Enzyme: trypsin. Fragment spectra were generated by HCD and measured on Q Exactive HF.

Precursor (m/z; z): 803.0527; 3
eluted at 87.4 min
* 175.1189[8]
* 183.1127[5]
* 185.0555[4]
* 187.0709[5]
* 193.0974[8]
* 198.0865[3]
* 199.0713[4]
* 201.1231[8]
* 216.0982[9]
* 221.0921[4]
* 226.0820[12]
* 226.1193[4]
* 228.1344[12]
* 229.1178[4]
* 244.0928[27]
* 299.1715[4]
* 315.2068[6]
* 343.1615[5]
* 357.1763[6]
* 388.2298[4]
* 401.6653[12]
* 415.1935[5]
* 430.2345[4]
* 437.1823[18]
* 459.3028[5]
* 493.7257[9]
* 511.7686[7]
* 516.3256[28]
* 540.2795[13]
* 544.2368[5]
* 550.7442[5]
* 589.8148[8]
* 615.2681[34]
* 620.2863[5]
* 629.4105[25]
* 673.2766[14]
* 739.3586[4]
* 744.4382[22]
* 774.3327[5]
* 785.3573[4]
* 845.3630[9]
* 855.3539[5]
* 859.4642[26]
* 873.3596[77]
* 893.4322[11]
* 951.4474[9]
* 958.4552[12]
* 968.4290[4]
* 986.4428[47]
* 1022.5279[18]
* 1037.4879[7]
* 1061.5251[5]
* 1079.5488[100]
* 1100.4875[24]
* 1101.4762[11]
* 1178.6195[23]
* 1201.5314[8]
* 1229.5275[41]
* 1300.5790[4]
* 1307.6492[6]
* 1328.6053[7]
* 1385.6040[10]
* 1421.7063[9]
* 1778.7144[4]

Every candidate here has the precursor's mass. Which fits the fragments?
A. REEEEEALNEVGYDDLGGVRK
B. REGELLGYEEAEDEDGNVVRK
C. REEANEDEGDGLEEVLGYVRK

The answer is A. Ion types: b and y; matched: 29 for A, 0 for B and 1 for C.

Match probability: 0.99
Fragment annotation: 193.0974 is int. GY-CO; 201.1231 is int. EV-CO; 216.0982 is int. NE-CO; 221.0921 is int. GY; 226.0820 is int. NE-H2O; 228.1344 is int. LN; 229.1178 is int. EV; 244.0928 is int. NE; 299.1715 is int. ALN; 315.2068 is y6^2; 343.1615 is int. NEV; 357.1763 is int. LNE; 401.6653 is b6^2; 415.1935 is b3; 430.2345 is y8^2; 437.1823 is b7^2; 459.3028 is y4; 493.7257 is b8^2; 511.7686 is y9^2; 516.3256 is y5; 540.2795 is y10^2; 544.2368 is b4; 550.7442 is b9^2; 589.8148 is y11^2; 615.2681 is b10^2; 629.4105 is y6; 673.2766 is b5; 744.4382 is y7; 845.3630 is a7; 855.3539 is b7-H2O; 859.4642 is y8; 873.3596 is b7; 958.4552 is a8; 968.4290 is b8-H2O; 986.4428 is b8; 1022.5279 is y9; 1079.5488 is y10; 1100.4875 is b9; 1178.6195 is y11; 1201.5314 is a10; 1229.5275 is b10; 1307.6492 is y12; 1328.6053 is b11; 1385.6040 is b12; 1421.7063 is y13